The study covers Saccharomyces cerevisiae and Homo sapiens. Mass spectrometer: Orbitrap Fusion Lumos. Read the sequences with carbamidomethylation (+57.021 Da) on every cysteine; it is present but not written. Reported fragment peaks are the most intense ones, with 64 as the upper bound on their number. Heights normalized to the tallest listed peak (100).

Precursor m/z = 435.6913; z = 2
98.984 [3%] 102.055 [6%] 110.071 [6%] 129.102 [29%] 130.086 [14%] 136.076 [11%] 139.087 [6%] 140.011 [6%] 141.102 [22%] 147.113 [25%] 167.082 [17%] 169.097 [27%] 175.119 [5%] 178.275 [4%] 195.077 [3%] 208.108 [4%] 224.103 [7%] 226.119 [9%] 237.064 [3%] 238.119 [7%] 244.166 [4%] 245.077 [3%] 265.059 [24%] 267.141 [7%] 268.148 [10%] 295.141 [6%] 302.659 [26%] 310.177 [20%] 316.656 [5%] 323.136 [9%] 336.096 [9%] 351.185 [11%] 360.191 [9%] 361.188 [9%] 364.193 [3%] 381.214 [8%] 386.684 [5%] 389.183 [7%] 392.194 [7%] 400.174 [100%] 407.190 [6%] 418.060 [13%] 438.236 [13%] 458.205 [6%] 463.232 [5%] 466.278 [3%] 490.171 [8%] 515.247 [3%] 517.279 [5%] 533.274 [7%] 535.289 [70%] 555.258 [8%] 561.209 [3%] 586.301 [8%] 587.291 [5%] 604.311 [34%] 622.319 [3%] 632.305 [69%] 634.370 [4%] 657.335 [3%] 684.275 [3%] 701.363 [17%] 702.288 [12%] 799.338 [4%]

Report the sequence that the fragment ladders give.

In neutral form, the 2+ precursor at m/z 435.6913 has a mass of 869.368 Da.

We read the y series from the C-terminus, starting from water plus a proton (19.018):
y1 147.113: +128.095 = K
y2 310.177: +163.064 = Y
y3 381.214: +71.037 = A
y4 438.236: +57.022 = G
y5 535.289: +97.053 = P
y6 702.288: +166.999 = S(+79.97)
y7 799.338: +97.050 = P
Last y -> MH+ (whole peptide): 71.04 = A

The b ladder begins at 1.007 (a proton) and is read from the N-terminus:
b2 169.097: +168.090 = a gap that fits A + P (order open)
b3 336.096: +166.999 = S(+79.97)
b5 490.171: +154.075 = a gap that fits G + P (order open)
b6 561.209: +71.038 = A
Subtract the last b ion from the whole peptide (MH+, less water): 291.16 = a gap that fits K + Y (order open)

Assigned peptide APS[Phospho]PGAYK, theoretical mass 869.368 Da.

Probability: 0.99
Interpreted peaks: 129.102: y1-18 | 130.086: y1-17 | 136.076: Imm-Y | 141.102: a2 | 147.113: y1 | 169.097: b2 | 226.119: internal PGA | 237.064: internal PS[Phospho]-28 | 238.119: b3-98 | 265.059: internal PS[Phospho] | 268.148: y5^2 | 302.659: y6-98^2 | 310.177: y2 | 336.096: b3 | 351.185: y7-98^2 | 381.214: y3 | 389.183: internal PGAY | 392.194: b5-98 | 400.174: y7^2 | 438.236: y4 | 463.232: b6-98 | 490.171: b5 | 535.289: y5 | 561.209: b6 | 604.311: y6-98 | 684.275: y6-18 | 701.363: y7-98 | 702.288: y6 | 799.338: y7